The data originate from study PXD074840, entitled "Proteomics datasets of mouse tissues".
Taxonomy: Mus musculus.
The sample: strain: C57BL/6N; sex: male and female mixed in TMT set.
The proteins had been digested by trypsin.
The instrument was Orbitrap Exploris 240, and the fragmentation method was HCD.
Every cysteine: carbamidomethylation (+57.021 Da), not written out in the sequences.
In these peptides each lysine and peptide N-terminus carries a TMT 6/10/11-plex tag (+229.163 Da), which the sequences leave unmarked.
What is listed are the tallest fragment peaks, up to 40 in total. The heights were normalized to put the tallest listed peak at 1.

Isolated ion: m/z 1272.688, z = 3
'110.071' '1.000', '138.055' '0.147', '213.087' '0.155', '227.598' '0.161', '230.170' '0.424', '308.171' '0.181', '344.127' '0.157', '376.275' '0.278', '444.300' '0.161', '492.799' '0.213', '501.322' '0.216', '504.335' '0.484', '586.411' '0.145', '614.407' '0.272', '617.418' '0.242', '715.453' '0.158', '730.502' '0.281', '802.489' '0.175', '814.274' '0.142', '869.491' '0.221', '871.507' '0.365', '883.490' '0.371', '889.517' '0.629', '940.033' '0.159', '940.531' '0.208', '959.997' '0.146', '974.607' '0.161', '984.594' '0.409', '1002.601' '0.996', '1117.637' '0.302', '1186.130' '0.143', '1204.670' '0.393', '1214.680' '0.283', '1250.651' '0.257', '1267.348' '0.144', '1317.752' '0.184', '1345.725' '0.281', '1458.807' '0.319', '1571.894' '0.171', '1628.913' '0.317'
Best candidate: LTGLTSSIPDMILGHLFSQEELSGNSELIQK
Conf.: high
PTMs: only the fixed ones
Molecular formula: C163[13C]8H281N39[15N]2O54S
Explained intensity: 86%
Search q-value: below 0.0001
Source protein: Protein NDRG2 (Ndrg2, Q9QYG0)
Protein positions: 186-216
Taxon: Mus musculus
Fragment assignments:
376.28  y1
504.34  y2
617.42  y3
730.50  y4
1117.64  y8
1204.67  y9
1317.75  y10
444.30  b2
501.32  b3
614.41  b4
715.45  b5
802.49  b6
889.52  b7
1002.60  b8
1214.68  b10
1345.73  b11
1458.81  b12
1571.89  b13
1628.91  b14
883.49  b15++
940.03  b16++
871.51  b7-H2O
984.59  b8-H2O
586.41  a4
974.61  a8
213.09  int. PD
308.17  int. LGH
344.13  int. PDM
110.07  immonium H
230.17  whole tag
940.53  b16++ isotope